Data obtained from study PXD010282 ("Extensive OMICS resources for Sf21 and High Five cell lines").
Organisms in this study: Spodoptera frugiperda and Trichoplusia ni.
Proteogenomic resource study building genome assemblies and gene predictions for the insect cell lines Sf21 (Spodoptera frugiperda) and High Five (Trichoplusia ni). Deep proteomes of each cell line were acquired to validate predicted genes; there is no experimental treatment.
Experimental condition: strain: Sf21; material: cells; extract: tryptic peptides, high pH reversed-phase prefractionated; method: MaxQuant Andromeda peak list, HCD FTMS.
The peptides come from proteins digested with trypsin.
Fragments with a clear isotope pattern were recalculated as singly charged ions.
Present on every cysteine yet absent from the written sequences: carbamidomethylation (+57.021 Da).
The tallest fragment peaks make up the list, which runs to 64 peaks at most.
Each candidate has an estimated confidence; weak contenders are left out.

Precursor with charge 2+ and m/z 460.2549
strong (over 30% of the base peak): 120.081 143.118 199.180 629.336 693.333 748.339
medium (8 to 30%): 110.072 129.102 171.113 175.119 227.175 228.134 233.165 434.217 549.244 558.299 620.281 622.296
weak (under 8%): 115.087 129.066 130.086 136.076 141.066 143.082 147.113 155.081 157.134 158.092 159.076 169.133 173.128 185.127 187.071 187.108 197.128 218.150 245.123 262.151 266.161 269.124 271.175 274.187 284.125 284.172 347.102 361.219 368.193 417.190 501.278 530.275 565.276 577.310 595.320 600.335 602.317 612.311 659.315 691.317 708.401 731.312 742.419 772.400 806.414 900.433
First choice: LIAGGM(+15.99)VSR
Certainty: very high, 99%
Precursor mass error: -0.5 ppm
Neutral mass: 918.495 Da
Fragment ions: 158.092 = y1-NH3+, 175.119 = y1+, 199.180 = a2+, 227.175 = b2+, 245.123 = y2-NH3+, 262.151 = y2+, 361.219 = y3+, 501.278 = y5-CH4SO+, 558.299 = y6-CH4SO+, 565.276 = y5+, 622.296 = y6+, 629.336 = y7-CH4SO+, 693.333 = y7+, 742.419 = y8-CH4SO+, 806.414 = y8+